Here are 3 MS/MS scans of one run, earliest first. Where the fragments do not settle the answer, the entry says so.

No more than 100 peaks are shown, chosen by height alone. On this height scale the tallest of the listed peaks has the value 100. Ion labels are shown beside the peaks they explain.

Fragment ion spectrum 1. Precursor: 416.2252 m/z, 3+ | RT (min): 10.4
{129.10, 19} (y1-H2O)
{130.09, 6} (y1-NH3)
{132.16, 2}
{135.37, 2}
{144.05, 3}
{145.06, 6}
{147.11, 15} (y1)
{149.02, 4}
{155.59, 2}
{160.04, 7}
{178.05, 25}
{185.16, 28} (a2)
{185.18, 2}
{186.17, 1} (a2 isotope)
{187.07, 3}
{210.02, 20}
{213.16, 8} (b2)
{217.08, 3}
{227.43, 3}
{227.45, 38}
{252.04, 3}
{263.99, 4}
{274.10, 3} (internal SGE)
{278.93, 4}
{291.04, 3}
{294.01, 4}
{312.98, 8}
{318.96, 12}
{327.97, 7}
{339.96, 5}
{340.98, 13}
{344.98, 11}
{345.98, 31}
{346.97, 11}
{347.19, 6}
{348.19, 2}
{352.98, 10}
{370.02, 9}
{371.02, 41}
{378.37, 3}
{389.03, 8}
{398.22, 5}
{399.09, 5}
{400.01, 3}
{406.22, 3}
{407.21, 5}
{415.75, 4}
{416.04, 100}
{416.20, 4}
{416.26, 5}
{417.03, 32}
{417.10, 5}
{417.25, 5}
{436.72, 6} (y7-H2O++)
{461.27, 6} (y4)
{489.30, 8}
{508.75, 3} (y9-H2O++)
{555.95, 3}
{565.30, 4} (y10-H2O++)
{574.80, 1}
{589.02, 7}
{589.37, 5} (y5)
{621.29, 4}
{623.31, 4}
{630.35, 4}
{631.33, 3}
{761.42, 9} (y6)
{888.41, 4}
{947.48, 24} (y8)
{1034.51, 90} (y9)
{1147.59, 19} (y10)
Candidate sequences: {"VLSGED(cam)KSNIK": "moderate, 70%"}
Measured neutral mass: 1245.654 Da

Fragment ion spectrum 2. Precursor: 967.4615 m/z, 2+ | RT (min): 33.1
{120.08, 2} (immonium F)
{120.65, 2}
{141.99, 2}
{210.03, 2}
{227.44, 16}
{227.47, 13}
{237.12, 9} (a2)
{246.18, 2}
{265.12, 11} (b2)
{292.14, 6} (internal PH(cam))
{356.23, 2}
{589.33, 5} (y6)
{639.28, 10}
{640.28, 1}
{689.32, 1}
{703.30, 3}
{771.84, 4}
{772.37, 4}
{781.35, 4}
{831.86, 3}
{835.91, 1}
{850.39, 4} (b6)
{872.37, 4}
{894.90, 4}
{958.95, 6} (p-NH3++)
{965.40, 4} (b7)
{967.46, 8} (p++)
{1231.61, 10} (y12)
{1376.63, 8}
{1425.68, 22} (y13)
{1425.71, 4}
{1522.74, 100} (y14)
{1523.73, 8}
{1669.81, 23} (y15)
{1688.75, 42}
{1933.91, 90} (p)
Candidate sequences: {"TYFPH(cam)FDVSHGSAQVKG": "weak, 40%"}
Measured neutral mass: 1932.908 Da

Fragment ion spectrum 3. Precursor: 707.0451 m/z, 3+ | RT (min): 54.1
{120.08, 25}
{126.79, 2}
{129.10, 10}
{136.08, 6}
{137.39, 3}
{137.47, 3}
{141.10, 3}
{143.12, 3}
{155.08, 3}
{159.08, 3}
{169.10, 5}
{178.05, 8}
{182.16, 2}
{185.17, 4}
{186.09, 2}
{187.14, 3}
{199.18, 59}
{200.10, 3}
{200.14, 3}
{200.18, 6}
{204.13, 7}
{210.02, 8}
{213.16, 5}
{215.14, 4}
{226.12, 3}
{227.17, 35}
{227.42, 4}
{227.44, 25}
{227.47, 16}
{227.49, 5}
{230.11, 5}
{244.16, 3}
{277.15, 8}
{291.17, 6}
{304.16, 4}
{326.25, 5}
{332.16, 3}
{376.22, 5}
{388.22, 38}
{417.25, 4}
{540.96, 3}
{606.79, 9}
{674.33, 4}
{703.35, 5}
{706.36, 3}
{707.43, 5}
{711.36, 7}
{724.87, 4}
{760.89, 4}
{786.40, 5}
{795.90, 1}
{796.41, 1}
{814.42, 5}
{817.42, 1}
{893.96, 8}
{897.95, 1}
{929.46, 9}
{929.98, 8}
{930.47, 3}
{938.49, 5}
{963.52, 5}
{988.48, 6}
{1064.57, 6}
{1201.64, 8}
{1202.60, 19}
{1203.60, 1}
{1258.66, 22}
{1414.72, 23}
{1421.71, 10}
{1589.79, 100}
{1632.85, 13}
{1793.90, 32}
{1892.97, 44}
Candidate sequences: unknown
Measured neutral mass: 2118.113 Da

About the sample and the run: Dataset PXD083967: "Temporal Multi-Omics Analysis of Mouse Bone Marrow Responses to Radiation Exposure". Sample organism: Mus musculus. Mouse bone marrow was collected at 1, 6 and 24 hours after whole-body X-ray irradiation and compared with non-irradiated mice. The study integrates proteomics, metabolomics and transcriptomics to follow the time-dependent radiation response. Conditions of this sample: strain: C57BL/6; material: bone marrow; method: proteomics LC-MS/MS, Orbitrap Exploris 240. Digest: trypsin.